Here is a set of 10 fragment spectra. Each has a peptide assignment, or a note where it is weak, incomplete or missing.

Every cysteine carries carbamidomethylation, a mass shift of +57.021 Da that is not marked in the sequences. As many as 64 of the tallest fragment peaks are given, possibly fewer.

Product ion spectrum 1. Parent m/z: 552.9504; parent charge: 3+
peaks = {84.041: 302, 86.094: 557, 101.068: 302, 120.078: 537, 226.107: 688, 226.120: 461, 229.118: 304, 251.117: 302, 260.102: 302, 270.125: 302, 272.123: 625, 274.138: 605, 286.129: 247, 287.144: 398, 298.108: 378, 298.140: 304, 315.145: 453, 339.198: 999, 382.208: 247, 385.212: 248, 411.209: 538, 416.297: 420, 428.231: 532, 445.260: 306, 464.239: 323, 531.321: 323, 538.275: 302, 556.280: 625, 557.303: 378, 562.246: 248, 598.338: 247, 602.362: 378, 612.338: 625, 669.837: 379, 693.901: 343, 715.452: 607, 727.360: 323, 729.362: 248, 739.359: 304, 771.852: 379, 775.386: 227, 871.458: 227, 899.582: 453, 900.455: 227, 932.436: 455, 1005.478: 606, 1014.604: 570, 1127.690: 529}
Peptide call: DGVLVDEFGLPQIPAS
Chance of being right: 90%
Alternatives: none
Modifications: none | Explained intensity: 16% | Bond coverage: 5 of 15 | Protein match: Charged multivesicular body protein 5 (CHMP5, Q9NZZ3) | Organism: Homo sapiens | Observed mass: 1655.829 Da
Matched peaks:
- y3, 274.138
- y6, 612.338
- b3, 272.123
- b4, 385.212
- b9, 932.436
- imm L/I, 86.094

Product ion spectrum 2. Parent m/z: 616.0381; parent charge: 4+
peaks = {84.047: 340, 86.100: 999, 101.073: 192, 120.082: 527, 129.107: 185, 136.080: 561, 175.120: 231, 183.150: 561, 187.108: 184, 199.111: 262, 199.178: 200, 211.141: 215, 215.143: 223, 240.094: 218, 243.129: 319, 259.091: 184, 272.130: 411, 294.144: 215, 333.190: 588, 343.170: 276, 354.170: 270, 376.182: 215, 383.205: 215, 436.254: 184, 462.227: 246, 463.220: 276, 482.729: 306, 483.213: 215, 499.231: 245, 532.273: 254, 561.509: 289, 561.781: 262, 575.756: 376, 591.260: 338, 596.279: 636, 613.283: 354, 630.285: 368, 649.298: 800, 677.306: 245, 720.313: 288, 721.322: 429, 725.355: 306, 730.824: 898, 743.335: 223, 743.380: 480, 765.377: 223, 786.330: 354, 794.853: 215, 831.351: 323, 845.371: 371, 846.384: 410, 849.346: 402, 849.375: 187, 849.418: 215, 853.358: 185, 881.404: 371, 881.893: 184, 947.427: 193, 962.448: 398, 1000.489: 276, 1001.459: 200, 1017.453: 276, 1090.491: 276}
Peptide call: KMQQNIQELEEQLEEEESAR
Chance of being right: 90%
Alternatives: none
Modifications: none | Explained intensity: 20% | Bond coverage: 9 of 19 | Protein match: Myosin-9 (MYH9, P35579) | Organism: Homo sapiens | Observed mass: 2460.123 Da
Matched peaks:
- y1, 175.120
- y3, 333.190
- y4, 462.227
- y6, 720.313
- y7, 849.346
- y8, 962.448
- y9, 1090.491
- b6, 743.380
- b8, 1000.489
- y7-H2O, 831.351
- b4-NH3, 499.231
- b5-NH3, 613.283

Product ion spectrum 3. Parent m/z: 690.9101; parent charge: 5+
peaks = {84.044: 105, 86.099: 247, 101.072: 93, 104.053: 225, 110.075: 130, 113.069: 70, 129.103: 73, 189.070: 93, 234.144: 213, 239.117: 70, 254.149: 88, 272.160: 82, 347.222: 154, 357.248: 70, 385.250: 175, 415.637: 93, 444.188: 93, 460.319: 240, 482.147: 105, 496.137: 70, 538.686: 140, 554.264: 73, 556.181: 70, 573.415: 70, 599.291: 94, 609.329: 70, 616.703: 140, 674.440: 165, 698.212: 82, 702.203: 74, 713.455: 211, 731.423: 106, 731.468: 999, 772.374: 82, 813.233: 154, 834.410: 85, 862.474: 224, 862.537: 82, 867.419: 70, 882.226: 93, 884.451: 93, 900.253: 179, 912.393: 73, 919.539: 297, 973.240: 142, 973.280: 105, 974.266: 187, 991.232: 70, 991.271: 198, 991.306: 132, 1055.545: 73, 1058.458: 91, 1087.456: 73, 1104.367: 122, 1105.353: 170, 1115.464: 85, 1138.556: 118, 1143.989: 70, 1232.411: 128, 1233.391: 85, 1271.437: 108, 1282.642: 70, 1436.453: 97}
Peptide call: ECEHCDCLQGFQLTHSLGGGTGSGMGTLLISK
Chance of being right: 90%
Alternatives: none
Modifications: only the fixed ones | Explained intensity: 57% | Bond coverage: 13 of 31 | Protein match: Tubulin beta-6 chain (TUBB6, Q9BUF5) | Organism: Homo sapiens | Observed mass: 3449.514 Da
Matched peaks:
- y2, 234.144
- y3, 347.222
- y4, 460.319
- y6, 674.440
- y7, 731.468
- y9, 919.539
- b4, 556.181
- b7, 991.271
- b7^2, 496.137
- b8, 1104.367
- b9, 1232.411
- b9^2, 616.703
- b17^2, 1058.458
- b19^2, 1115.464
- b20^2, 1143.989
- y1-H2O, 129.103
- y7-H2O, 713.455
- b5-H2O, 698.212
- b6-H2O, 813.233
- b7-H2O, 973.240
- b10-H2O, 1271.437
- GM internal, 189.070
- GTL-H2O internal, 254.149
- GTL internal, 272.160
- imm E-H2O, 84.044
- imm L/I, 86.099
- imm Q, 101.072
- imm M, 104.053

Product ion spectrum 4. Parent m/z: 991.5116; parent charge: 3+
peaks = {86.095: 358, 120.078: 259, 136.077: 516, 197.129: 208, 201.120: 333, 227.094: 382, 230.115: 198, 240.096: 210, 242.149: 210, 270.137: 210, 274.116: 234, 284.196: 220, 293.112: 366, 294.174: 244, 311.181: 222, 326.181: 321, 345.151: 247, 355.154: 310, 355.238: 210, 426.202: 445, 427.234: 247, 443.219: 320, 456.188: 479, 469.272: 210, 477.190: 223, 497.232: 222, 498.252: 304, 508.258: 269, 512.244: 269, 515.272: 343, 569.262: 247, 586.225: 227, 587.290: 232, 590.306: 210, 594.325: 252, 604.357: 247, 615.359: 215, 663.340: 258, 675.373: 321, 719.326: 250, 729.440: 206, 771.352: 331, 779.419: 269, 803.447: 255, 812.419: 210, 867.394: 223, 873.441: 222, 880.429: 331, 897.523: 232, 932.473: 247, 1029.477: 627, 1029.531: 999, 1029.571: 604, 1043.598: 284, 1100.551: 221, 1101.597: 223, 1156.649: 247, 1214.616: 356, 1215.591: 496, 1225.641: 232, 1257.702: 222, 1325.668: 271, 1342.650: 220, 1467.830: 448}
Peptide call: LGLALNFSVFYYEIQNAPEQACLLAK
Chance of being right: 90%
Alternatives: none
Modifications: only the fixed ones | Explained intensity: 34% | Bond coverage: 10 of 25 | Protein match: 14-3-3 protein eta (YWHAH, Q04917) | Organism: Homo sapiens | Observed mass: 2971.513 Da
Matched peaks:
- y5, 604.357
- y6, 675.373
- y7, 803.447
- y8, 932.473
- y9, 1029.531
- y9^2, 515.272
- y11, 1214.616
- b3, 284.196
- b4, 355.238
- b7, 729.440
- b11, 1225.641
- y2-NH3, 201.120
- y12-NH3, 1325.668
- y12-NH3^2, 663.340
- b9-H2O, 897.523
- GLA internal, 242.149
- YYEI internal, 569.262
- PEQAC internal, 586.225
- imm L/I, 86.095
- imm F, 120.078
- imm Y, 136.077

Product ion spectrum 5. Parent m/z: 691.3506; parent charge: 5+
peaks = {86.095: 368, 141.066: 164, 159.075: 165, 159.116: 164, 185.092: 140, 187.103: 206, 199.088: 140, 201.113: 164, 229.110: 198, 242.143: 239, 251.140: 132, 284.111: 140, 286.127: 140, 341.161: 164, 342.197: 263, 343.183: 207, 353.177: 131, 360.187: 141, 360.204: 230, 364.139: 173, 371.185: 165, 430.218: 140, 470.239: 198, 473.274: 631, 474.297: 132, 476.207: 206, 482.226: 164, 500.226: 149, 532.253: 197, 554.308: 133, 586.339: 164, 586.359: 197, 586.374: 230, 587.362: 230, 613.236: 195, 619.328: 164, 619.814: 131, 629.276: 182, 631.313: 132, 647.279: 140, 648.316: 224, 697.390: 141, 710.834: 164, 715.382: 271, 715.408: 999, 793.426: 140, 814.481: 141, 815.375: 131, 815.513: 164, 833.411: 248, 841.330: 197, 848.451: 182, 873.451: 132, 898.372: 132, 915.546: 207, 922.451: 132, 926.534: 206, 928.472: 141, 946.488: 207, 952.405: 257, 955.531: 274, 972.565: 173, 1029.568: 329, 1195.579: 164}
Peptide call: VSPSVSEFLLQLDSCHLDLGPEGGTVELIQGR
Chance of being right: 90%
Alternatives: none
Modifications: only the fixed ones | Explained intensity: 35% | Bond coverage: 9 of 31 | Protein match: Endoglin (ENG, P17813) | Organism: Homo sapiens | Observed mass: 3451.717 Da
Matched peaks:
- y3, 360.204
- y4, 473.274
- y5, 586.374
- y6, 715.408
- y7, 814.481
- y9, 972.565
- y10, 1029.568
- b8, 833.411
- b9, 946.488
- y6-H2O, 697.390
- y9-NH3, 955.531
- y12-H2O^2, 619.328
- y12-NH3^2, 619.814
- b4-H2O, 353.177
- b9-H2O, 928.472
- imm L/I, 86.095

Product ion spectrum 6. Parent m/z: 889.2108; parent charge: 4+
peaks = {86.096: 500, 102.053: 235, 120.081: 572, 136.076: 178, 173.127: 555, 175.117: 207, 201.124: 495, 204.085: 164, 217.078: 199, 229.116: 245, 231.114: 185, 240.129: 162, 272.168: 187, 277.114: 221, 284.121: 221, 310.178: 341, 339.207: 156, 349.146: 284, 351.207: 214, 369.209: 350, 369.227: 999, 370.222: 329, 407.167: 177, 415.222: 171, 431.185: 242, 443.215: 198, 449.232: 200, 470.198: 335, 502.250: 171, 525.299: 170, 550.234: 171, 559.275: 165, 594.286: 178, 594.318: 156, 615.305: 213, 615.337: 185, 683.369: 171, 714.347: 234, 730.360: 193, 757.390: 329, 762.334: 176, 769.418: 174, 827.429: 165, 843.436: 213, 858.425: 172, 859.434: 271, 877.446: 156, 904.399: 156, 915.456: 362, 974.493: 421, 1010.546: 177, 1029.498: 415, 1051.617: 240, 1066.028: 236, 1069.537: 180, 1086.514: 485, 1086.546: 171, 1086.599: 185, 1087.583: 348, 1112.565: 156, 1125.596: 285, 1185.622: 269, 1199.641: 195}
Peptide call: SLVDIDLSSLRDPAGIFELVEVVGNGTYGQVYK
Chance of being right: 90%
Alternatives: none
Modifications: none | Explained intensity: 35% | Bond coverage: 11 of 32 | Protein match: Mitogen-activated protein kinase kinase kinase kinase 4 (MAP4K4, O95819) | Organism: Homo sapiens | Observed mass: 3552.814 Da
Matched peaks:
- y2, 310.178
- y5, 594.318
- y6, 757.390
- y7, 858.425
- y8, 915.456
- y9, 1029.498
- y10, 1086.514
- b2, 201.124
- b4, 415.222
- b8, 843.436
- b11, 1199.641
- y8-H2O^2, 449.232
- a2, 173.127
- DPA internal, 284.121
- VDID internal, 443.215
- imm L/I, 86.096
- imm F, 120.081
- imm Y, 136.076

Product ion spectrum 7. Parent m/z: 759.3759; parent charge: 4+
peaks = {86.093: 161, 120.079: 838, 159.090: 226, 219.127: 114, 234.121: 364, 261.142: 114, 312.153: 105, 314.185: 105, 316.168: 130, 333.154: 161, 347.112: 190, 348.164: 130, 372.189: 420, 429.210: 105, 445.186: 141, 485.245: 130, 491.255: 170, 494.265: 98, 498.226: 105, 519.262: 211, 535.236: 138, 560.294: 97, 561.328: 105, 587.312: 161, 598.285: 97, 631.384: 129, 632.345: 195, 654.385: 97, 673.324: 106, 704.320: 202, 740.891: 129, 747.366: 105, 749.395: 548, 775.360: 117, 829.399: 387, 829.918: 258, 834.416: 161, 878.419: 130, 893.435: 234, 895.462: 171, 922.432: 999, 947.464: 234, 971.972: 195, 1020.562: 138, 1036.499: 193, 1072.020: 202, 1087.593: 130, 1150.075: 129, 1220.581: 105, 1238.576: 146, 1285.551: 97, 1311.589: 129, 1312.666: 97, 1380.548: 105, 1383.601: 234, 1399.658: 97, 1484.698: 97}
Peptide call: [Gln->pyro-Glu]-QLFFLNFAQVWCGTYRPEYAVNSIK
Chance of being right: 90%
Alternatives: none
Modifications: cyclisation to pyroglutamate on the N-terminus | Explained intensity: 43% | Bond coverage: 8 of 24 | Protein match: Neprilysin (MME, P08473) | Organism: Homo sapiens | Observed mass: 3033.474 Da
Matched peaks:
- y6, 631.384
- y13^2, 749.395
- y14^2, 829.399
- y15^2, 922.432
- y16^2, 971.972
- b3, 372.189
- b4, 519.262
- b5, 632.345
- b8-NH3, 947.464
- NFA internal, 333.154
- imm L/I, 86.093
- imm F, 120.079
- imm W, 159.090

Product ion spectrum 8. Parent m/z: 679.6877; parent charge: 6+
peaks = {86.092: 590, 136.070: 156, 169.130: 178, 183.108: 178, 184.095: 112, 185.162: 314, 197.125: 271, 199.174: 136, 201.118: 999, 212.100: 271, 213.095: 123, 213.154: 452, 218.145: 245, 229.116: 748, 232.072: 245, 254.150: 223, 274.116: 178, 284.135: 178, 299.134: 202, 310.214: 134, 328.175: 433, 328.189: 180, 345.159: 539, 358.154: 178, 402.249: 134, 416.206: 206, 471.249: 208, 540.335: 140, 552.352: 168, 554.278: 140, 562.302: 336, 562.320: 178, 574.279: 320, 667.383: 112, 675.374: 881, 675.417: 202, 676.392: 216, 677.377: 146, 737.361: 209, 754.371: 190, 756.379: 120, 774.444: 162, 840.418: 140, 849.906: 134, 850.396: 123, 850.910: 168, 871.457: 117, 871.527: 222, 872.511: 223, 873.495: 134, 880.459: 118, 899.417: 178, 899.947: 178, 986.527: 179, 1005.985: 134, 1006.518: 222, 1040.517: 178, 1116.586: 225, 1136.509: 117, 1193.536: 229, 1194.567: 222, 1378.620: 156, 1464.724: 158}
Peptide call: DIVLVAYSALGSHREEPWVDPNSPVLLEDPVLCALAK
Chance of being right: 60%
Alternatives: another sequence or form (40%)
Observed mass: 4072.083 Da
Matched peaks:
- y2, 218.145
- y5, 562.302
- y6, 675.374
- y9, 986.527
- b2, 229.116
- b3, 328.189
- b5, 540.335
- b7, 774.444
- a2, 201.118

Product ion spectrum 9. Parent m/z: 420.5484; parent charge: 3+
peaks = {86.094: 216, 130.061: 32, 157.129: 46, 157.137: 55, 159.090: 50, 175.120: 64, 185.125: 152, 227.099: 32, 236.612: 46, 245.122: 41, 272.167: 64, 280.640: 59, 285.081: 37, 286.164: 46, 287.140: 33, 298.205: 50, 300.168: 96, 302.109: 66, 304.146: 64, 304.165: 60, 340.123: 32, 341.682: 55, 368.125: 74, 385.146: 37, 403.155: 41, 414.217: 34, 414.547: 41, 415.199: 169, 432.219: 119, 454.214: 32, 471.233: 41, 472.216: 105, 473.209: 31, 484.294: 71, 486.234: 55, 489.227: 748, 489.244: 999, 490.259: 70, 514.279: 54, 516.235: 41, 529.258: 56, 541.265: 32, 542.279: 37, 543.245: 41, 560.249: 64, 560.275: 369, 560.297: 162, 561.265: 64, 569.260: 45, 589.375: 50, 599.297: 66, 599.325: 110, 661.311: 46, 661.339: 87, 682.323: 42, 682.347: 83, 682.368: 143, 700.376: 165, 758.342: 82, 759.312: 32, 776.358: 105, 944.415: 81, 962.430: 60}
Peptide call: LAIWDTAGQER
Chance of being right: 99%
Alternatives: none
Modifications: none | Explained intensity: 59% | Bond coverage: 9 of 10 | Observed mass: 1258.623 Da
Matched peaks:
- y1, 175.120
- y2, 304.165
- y3, 432.219
- y4, 489.244
- y4^2, 245.122
- y5, 560.275
- y5^2, 280.640
- y6, 661.339
- y7, 776.358
- y8, 962.430
- b2, 185.125
- b4, 484.294
- b5, 599.325
- b6, 700.376
- y2-NH3, 287.140
- y3-H2O, 414.217
- y3-NH3, 415.199
- y4-H2O, 471.233
- y4-NH3, 472.216
- y4-NH3^2, 236.612
- y5-H2O, 542.279
- y5-NH3, 543.245
- y7-H2O, 758.342
- y8-H2O, 944.415
- y8-NH3^2, 473.209
- y9-H2O^2, 529.258
- b6-H2O, 682.347
- prec-H2O^3, 414.547
- AIWD internal, 486.234
- imm L/I, 86.094
- imm W, 159.090

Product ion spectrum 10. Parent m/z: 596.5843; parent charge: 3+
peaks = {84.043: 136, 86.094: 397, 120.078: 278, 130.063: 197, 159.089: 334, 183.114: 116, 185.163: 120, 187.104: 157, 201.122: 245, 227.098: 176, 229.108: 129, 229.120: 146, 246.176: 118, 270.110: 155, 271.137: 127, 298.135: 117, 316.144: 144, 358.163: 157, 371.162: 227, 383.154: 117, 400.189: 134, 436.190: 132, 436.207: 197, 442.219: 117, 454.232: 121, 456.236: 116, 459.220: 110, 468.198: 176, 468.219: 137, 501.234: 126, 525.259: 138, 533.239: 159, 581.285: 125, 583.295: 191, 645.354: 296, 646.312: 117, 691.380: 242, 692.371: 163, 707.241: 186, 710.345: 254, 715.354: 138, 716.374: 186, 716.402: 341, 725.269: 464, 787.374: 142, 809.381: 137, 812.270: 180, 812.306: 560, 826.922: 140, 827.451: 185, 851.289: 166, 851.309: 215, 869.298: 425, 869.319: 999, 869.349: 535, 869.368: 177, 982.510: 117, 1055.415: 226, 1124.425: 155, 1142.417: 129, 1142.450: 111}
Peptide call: LDVGNFSWGSECCTR
Chance of being right: 99%
Alternatives: none
Modifications: only the fixed ones | Explained intensity: 33% | Bond coverage: 7 of 14 | Protein match: Small ribosomal subunit protein eS8 (RPS8, P62241) | Organism: Homo sapiens | Observed mass: 1786.731 Da
Matched peaks:
- y3, 436.190
- y5, 725.269
- y6, 812.306
- y7, 869.319
- y8, 1055.415
- y9, 1142.450
- b2, 229.120
- b6, 646.312
- y7-H2O, 851.309
- y9-H2O, 1124.425
- b7-H2O, 715.354
- a2, 201.122
- imm L/I, 86.094
- imm F, 120.078

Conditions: Source organism: Homo sapiens. Enzyme: trypsin. Analysis was carried out on TripleTOF 5600.